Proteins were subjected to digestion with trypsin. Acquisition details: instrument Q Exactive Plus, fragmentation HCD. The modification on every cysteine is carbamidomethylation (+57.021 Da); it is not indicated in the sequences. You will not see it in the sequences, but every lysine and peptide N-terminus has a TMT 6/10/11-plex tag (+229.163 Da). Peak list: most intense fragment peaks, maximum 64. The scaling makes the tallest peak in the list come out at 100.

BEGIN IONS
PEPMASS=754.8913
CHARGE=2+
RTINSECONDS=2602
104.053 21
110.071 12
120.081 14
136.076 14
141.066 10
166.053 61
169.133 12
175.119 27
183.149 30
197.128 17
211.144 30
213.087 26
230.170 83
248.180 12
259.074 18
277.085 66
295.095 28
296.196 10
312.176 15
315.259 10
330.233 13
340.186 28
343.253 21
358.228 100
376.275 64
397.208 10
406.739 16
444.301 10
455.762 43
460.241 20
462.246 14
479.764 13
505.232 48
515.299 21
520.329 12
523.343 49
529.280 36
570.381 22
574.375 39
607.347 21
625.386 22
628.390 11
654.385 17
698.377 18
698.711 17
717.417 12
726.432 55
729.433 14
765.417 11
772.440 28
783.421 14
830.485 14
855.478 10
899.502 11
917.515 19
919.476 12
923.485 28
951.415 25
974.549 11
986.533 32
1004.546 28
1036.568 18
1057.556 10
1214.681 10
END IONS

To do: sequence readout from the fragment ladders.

The neutral mass of the precursor (m/z 754.8913, 2+) is 1507.768 Da.

The y ladder begins at 19.018 (water plus a proton) and is read from the C-terminus:
y1 166.053: +147.035 = M(+15.99)
y2 295.095: +129.042 = E
y4 505.232: +210.137 = a gap consistent with L/I + P
The gap from the last y ion to the whole peptide (MH+) is 1003.54, which corresponds to residues left unassigned

b ladder from the N-terminus, baseline proton = 1.007:
b1 343.253: +342.246 = L/I with the terminal +229.16
b3 515.299: +172.046 = a gap consistent with D + G
b4 628.390: +113.091 = L/I
b5 729.433: +101.043 = T
b6 830.485: +101.052 = T
b7 917.515: +87.030 = S
b8 1004.546: +87.031 = S
b10 1214.681: +210.135 = a gap consistent with L/I + P
Step from the last b ion to MH+ less water: 276.08 = a gap consistent with E + M(+15.99)

From these steps alone: L(172.046 Da)LTTSS(210.135 Da)EM[+15.9949]. L is written for L/I.

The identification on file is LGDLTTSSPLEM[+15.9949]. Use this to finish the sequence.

172.046: GD, 172.048 by calculation
210.135: PL, 210.137 by calculation
Total: 1507.764 Da calculated, 1507.768 Da from the precursor.

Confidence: 99%
Annotated peaks: imm M 104.053, y1 166.053, tag ion 230.170, y2-H2O 277.085, y2 295.095, a1 315.259, int(PLE) 340.186, b1 343.253, y4 505.232, b3 515.299, b4 628.390, b5 729.433, b6 830.485, b7-H2O 899.502, b7 917.515, b8-H2O 986.533, b8 1004.546, b10 1214.681